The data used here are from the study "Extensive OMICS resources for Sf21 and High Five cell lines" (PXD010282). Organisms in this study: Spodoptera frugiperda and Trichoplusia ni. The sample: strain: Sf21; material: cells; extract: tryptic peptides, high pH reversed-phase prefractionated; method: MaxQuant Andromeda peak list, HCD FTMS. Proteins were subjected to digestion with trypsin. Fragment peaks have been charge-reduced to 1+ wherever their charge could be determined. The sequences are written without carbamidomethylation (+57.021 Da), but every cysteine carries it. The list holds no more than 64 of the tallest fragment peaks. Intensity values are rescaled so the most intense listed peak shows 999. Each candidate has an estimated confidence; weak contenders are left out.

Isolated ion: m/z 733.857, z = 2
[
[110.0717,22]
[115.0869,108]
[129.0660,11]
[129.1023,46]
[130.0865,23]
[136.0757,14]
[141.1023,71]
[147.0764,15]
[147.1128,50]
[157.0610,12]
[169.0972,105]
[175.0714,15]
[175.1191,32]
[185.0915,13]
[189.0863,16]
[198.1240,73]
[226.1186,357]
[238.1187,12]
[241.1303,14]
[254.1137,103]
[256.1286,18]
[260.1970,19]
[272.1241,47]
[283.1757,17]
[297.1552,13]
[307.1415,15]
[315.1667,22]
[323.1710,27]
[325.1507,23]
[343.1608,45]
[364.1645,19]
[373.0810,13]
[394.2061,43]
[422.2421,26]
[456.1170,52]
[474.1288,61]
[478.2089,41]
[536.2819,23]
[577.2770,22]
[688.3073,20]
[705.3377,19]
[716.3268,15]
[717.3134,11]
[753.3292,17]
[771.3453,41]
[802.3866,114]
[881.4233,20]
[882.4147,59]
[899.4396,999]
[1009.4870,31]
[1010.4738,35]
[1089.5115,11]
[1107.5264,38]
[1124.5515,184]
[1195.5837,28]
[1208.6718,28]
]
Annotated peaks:
| m/z | ion |
|---|---|
| 129.1023 | y1-H2O |
| 130.0865 | y1-NH3 |
| 141.1023 | internal-PA-CO |
| 147.0764 | a2 |
| 147.1128 | y1 |
| 157.0610 | b2-H2O |
| 169.0972 | internal-PA |
| 175.0714 | b2 |
| 185.0915 | internal-SP |
| 198.1240 | internal-PQ-CO |
| 226.1186 | internal-PQ |
| 238.1187 | internal-SPA-H2O |
| 254.1137 | b3-H2O |
| 256.1286 | internal-SPA |
| 272.1241 | b3 |
| 297.1552 | internal-APQ |
| 307.1415 | y2 |
| 315.1667 | a4 |
| 323.1710 | internal-PQP |
| 325.1507 | b4-H2O |
| 343.1608 | b4 |
| 364.1645 | y3 |
| 394.2061 | internal-PAPQ |
| 422.2421 | internal-PPQV |
| 478.2089 | y4 |
| 536.2819 | internal-PPQVN |
| 577.2770 | y5 |
| 688.3073 | y6-NH3 |
| 705.3377 | y6 |
| 802.3866 | y7 |
| 882.4147 | y8-NH3 |
| 899.4396 | y8 |
| 1010.4738 | y9-NH3 |
| 1107.5264 | y10-NH3 |
| 1124.5515 | y10 |
| 1195.5837 | y11 |
Likeliest peptide: SSPAPQPPQVNGCK
Match probability: 99%
Bond coverage: 11 of 13
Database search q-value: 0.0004
Observed mass: 1465.699 Da